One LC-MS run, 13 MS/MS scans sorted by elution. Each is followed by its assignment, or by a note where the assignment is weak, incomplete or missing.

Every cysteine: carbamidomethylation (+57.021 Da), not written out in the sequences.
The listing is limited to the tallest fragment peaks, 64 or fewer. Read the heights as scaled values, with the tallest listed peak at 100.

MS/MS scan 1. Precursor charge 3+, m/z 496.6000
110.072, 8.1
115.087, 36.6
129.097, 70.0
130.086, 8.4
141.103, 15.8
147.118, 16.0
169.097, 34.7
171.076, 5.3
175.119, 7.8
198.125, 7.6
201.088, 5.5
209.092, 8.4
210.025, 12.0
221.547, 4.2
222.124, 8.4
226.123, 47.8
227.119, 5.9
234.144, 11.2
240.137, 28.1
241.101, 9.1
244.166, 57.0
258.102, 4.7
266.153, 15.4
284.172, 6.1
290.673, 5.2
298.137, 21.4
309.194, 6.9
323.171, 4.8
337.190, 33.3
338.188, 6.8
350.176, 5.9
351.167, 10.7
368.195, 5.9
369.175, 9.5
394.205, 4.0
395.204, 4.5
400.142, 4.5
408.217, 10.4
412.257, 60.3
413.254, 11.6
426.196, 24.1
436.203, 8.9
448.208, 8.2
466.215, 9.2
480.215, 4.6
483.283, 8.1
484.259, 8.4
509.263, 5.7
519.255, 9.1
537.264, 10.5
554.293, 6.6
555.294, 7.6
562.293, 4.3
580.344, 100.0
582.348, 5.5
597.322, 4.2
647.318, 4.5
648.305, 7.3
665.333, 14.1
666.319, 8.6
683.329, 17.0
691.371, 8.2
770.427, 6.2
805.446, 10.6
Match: EKPAEQPQPAPAPK (90%)
Precursor mass error: +0.1 ppm; Bond coverage: 5 of 13; Source protein: Choline binding protein A (cbpA, A0A0H2US50); Position in protein: 441-454; Organism: Streptococcus pneumoniae
Fragment annotation: 580.344: y6, 412.257: y4, 244.166: y2, 169.097: b3-H2O(2+), 337.190: b3-H2O, 240.137: b2-H2O, 426.196: int(PAEQ), 298.137: int(PAE), 683.329: b6, 665.333: b6-H2O, 805.446: y8, 537.264: b5-H2O, 408.217: b4-H2O, 666.319: b6-NH3, 130.086: y1-NH3, 691.371: y7-NH3, 483.283: y5, 290.673: y6(2+), 323.171: int(PQP), 562.293: int(PQPAPA), 394.205: int(PQPA)

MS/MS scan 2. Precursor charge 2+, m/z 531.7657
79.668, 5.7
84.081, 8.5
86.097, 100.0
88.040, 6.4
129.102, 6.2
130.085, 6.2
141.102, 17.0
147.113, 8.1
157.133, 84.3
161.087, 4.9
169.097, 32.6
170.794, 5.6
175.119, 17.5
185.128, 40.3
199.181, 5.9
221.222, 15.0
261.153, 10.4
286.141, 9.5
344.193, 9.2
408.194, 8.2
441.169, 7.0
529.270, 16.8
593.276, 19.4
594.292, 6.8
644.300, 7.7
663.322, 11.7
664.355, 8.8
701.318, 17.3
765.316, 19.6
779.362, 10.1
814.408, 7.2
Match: AIIGDGGAM(+15.99)GGK (99%)
Precursor mass error: -0.7 ppm; Bond coverage: 6 of 11; Source protein: Proline--tRNA ligase (proS, Q04MI4); Position in protein: 194-205; Organism: Streptococcus pneumoniae
Fragment annotation: 86.097: L/I immonium, 157.133: a2, 185.128: b2, 765.316: y9, 593.276: y7, 701.318: y9-CH4SO, 529.270: y7-CH4SO, 261.153: y3, 286.141: int(IGD), 344.193: y4-CH4SO, 84.081: K-NH3 immonium, 408.194: y4, 147.113: y1, 644.300: y8-CH4SO, 814.408: y10-CH4SO, 88.040: D immonium, 130.085: y1-NH3, 129.102: y1-H2O

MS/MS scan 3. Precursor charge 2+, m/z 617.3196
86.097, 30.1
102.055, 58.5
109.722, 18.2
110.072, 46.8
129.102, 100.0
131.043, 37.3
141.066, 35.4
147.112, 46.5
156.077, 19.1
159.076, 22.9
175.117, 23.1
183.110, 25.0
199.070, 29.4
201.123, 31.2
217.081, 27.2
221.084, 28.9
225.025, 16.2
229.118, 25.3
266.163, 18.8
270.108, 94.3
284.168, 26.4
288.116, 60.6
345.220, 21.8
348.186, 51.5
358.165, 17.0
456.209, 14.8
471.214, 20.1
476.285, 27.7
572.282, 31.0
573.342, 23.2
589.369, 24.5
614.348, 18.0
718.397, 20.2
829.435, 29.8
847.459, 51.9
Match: ASEVEEIKNSK (99%)
Precursor mass error: -0.2 ppm; Bond coverage: 8 of 10; Source protein: Zinc metalloprotease ZmpB (zmpB, Q9L7Q2); Position in protein: 1385-1395; Organism: Streptococcus pneumoniae
Fragment annotation: 129.102: y1-H2O, 270.108: b3-H2O, 288.116: b3, 102.055: E immonium, 847.459: y7, 348.186: y3, 147.112: y1, 141.066: b2-H2O, 201.123: int(EV-CO), 86.097: L/I immonium, 829.435: y7-H2O, 199.070: int(SE-H2O), 476.285: y4, 217.081: int(SE), 229.118: int(EV), 589.369: y5, 159.076: b2, 718.397: y6

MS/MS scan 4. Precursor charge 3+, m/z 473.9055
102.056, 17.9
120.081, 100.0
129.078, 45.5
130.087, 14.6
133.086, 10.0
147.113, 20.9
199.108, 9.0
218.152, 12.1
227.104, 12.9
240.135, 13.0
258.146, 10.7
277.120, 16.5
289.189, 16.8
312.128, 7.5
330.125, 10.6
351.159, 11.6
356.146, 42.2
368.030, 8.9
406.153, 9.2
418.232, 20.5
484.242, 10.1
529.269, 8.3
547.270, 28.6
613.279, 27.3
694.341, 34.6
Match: KEPEEIFEEAAK (99%)
Precursor mass error: +1.2 ppm; Bond coverage: 9 of 11; Source protein: Translation initiation factor IF-2 (infB, Q04LW0); Position in protein: 236-247; Organism: Streptococcus pneumoniae
Fragment annotation: 120.081: F immonium, 356.146: int(EPE), 694.341: y6, 547.270: y5, 613.279: b5, 147.113: y1, 418.232: y4, 102.056: E immonium, 289.189: y3, 277.120: int(FE), 130.087: y1-NH3, 240.135: b2-H2O, 227.104: int(EP), 218.152: y2, 258.146: b2, 484.242: b4, 199.108: int(EP-CO), 529.269: y5-H2O

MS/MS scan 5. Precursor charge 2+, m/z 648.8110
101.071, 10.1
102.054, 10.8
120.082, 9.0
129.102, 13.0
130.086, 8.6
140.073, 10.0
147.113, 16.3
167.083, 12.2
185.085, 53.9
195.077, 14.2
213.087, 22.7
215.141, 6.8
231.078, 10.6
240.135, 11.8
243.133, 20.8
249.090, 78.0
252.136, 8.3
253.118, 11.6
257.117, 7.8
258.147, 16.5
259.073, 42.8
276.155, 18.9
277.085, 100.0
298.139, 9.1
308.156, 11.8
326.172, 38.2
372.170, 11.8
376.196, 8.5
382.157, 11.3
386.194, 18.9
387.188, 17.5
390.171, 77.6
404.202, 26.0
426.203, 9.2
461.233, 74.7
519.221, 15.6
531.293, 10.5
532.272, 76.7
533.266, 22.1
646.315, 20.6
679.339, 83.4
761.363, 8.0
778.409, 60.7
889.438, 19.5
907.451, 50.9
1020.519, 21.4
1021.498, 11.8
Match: M(+15.99)ELEVFAGQEK (99%)
Precursor mass error: +0.5 ppm; Bond coverage: 8 of 10; Source protein: Probable DNA-directed RNA polymerase subunit delta (rpoE, Q04LZ9); Position in protein: 1-11; Organism: Streptococcus pneumoniae
Fragment annotation: 277.085: b2, 679.339: y6, 249.090: a2, 390.171: b3, 532.272: y5, 461.233: y4, 778.409: y7, 907.451: y8, 259.073: b2-H2O, 326.172: b3-CH4SO, 213.087: b2-CH4SO, 1020.519: y9, 243.133: int(EL), 889.438: y8-H2O, 276.155: y2, 387.188: y3-NH3, 258.147: y2-H2O, 147.113: y1, 519.221: b4, 129.102: y1-H2O, 102.054: E immonium, 101.071: Q immonium, 120.082: F immonium, 130.086: y1-NH3, 215.141: int(EL-CO)

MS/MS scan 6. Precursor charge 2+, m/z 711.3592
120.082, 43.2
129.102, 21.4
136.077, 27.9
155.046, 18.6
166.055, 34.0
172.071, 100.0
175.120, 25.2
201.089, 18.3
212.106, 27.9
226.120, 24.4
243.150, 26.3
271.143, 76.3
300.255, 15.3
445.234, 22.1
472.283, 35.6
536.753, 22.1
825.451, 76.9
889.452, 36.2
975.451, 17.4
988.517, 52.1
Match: GNVVYPEM(+15.99)LVER (85%)
Precursor mass error: +1.3 ppm; Bond coverage: 4 of 11; Source protein: Methionine--tRNA ligase (metG, P67580); Position in protein: 315-326; Organism: Streptococcus pneumoniae
Fragment annotation: 172.071: b2, 825.451: y7-CH4SO, 271.143: b3, 988.517: y8-CH4SO, 889.452: y7, 136.077: Y immonium, 243.150: a3, 175.120: y1, 445.234: y7(2+), 155.046: b2-NH3

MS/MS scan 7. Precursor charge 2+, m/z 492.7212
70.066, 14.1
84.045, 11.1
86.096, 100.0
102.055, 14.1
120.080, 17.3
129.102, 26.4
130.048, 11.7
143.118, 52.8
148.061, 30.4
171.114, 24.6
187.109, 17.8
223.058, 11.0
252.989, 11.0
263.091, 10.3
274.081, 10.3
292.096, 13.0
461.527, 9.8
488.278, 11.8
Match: GLIGSM(+15.99)FDE (90%)
Precursor mass error: +0.9 ppm; Bond coverage: 3 of 8; Source protein: Cell division protein FtsA (ftsA, A0A0H2ZPT5); Position in protein: 449-457; Organism: Streptococcus pneumoniae
Fragment annotation: 86.096: L/I immonium, 143.118: a2, 148.061: y1, 171.114: b2, 120.080: F immonium, 102.055: E immonium, 292.096: int(GSM(+15.99)), 130.048: y1-H2O, 84.045: E-H2O immonium, 263.091: y2

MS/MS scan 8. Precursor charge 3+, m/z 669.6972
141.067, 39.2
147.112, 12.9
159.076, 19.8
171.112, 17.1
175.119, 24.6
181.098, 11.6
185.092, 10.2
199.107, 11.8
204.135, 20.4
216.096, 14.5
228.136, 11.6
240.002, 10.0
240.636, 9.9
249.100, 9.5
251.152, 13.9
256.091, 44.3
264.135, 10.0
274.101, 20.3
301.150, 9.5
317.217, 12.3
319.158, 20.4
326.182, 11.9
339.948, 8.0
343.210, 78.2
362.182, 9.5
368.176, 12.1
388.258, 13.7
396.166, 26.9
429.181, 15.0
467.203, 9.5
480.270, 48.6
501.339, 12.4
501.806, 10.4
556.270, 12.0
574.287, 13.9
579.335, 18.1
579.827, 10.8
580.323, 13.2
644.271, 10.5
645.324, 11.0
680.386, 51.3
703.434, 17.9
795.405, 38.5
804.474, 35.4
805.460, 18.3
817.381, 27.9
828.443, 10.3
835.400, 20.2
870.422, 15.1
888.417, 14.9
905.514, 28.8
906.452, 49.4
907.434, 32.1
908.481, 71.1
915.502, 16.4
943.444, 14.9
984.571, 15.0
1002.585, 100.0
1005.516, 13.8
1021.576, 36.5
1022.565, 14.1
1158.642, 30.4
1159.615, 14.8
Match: KWTASSSSAVPTTTTLAGLK (99%)
Precursor mass error: +0.7 ppm; Bond coverage: 10 of 19; Source protein: Amino acid ABC transporter, amino acid-binding protein/permease protein (SPD_1098, A0A0H2ZPN9); Position in protein: 242-261; Organism: Streptococcus pneumoniae
Fragment annotation: 1002.585: y10, 343.210: y7-H2O(2+), 804.474: y8, 905.514: y9, 817.381: b8-H2O, 835.400: b8, 703.434: y7, 984.571: y10-H2O, 888.417: b9-H2O, 574.287: b5, 1005.516: b10, 388.258: y4, 147.112: y1, 501.339: y5, 317.217: y3
Further peaks fit a co-eluting peptide: GTDASQYQHLLDTVHPAR (3+), giving 159.076: b2, 175.119: y1, 274.101: b3, 480.270: y4, 579.335: y5, 680.386: y6, 795.405: y7, 1021.576: y9, 1158.642: y10

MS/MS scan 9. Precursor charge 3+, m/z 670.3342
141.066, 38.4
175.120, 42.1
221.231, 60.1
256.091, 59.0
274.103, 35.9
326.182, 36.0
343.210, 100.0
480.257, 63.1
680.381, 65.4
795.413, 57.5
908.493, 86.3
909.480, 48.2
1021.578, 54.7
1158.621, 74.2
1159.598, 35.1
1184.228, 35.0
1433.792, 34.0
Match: GTDASQYQHLLDTVHPAR (90%)
Precursor mass error: +2.2 ppm; Bond coverage: 8 of 17; Source protein: PTS system glucose-specific EIICBA component (exp5, P35595); Position in protein: 293-310; Organism: Streptococcus pneumoniae
Fragment annotation: 343.210: y3, 908.493: y8, 1158.621: y10, 680.381: y6, 256.091: b3-H2O, 795.413: y7, 1021.578: y9, 175.120: y1, 141.066: b2-H2O, 326.182: y3-NH3, 274.103: b3

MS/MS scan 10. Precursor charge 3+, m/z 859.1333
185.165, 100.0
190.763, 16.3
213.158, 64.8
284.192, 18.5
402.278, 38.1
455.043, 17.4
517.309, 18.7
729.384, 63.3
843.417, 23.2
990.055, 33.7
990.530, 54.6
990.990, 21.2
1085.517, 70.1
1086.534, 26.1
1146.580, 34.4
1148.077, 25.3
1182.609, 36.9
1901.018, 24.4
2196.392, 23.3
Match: VIAPTDPDRVVTIIGNANPDDKVR (90%)
Precursor mass error: +0.6 ppm; Bond coverage: 8 of 23; Source protein: DNA-directed RNA polymerase subunit beta (rpoB, Q97NQ7); Position in protein: 355-378; Organism: Streptococcus pneumoniae
Fragment annotation: 185.165: a2, 1085.517: y10, 213.158: b2, 729.384: y6, 402.278: y3, 1146.580: y21(2+), 990.055: y18(2+), 843.417: y7, 517.309: y4, 284.192: b3

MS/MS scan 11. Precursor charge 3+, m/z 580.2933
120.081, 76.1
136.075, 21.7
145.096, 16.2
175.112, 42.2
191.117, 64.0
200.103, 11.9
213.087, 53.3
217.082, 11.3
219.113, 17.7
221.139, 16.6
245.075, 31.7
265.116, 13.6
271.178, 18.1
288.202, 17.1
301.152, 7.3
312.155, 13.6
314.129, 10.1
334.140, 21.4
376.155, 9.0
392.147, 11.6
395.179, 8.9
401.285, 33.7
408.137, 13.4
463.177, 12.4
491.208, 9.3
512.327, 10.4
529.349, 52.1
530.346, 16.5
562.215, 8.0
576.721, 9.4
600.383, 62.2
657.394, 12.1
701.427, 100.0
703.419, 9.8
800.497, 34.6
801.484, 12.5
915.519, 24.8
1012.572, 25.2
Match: AFDEYTPDVTAQIIR (99%)
Precursor mass error: +0.4 ppm; Bond coverage: 11 of 14; Source protein: Foldase protein PrsA (prsA, Q04KU8); Position in protein: 138-152; Organism: Streptococcus pneumoniae
Fragment annotation: 701.427: y6, 120.081: F immonium, 191.117: a2, 600.383: y5, 213.087: int(PD), 529.349: y4, 800.497: y7, 401.285: y3, 245.075: int(DE), 1012.572: y9, 915.519: y8, 136.075: Y immonium, 334.140: b3, 271.178: y2-NH3, 219.113: b2, 288.202: y2, 265.116: int(YT), 312.155: int(PDV), 408.137: int(DEY), 463.177: b4, 200.103: int(AQ), 392.147: int(FDE), 217.082: int(DE-CO), 512.327: y4-NH3, 491.208: int(EYTP), 301.152: int(TAQ)

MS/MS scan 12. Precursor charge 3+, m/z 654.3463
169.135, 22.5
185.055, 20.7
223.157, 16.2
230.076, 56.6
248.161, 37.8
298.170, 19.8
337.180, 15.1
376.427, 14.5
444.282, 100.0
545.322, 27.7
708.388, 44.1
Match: DNAPVGTLAVDSIYTPVTK (90%)
Precursor mass error: +0.9 ppm; Bond coverage: 5 of 18; Source protein: DNA-directed RNA polymerase subunit alpha (rpoA, Q04ML1); Position in protein: 155-173; Organism: Streptococcus pneumoniae
Fragment annotation: 444.282: y4, 230.076: b2, 708.388: y6, 248.161: y2, 545.322: y5

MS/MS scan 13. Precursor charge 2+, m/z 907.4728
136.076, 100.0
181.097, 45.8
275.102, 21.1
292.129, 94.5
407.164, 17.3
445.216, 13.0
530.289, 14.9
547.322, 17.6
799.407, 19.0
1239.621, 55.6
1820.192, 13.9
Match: YQIGIPTLEYDQFVK (60%)
Fragment annotation: 136.076: Y immonium, 292.129: b2, 1239.621: y10, 275.102: b2-NH3, 799.407: y6, 445.216: b4-NH3

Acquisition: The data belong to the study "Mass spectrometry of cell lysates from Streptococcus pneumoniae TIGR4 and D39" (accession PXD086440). The study covers Streptococcus pneumoniae TIGR4 and Streptococcus pneumoniae D39. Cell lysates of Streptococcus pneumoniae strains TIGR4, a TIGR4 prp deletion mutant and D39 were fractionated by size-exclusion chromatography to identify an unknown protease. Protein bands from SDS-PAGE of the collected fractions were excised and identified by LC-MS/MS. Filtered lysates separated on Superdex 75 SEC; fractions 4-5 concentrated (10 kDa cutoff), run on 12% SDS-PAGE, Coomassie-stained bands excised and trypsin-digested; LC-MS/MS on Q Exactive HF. The sample: strain: TIGR4; genotype: wild type; material: cell lysate; extract: size-exclusion fractions 4-5, >10 kDa, SDS-PAGE band. Digestion enzyme: trypsin. The experiment used Q Exactive HF as its mass spectrometer.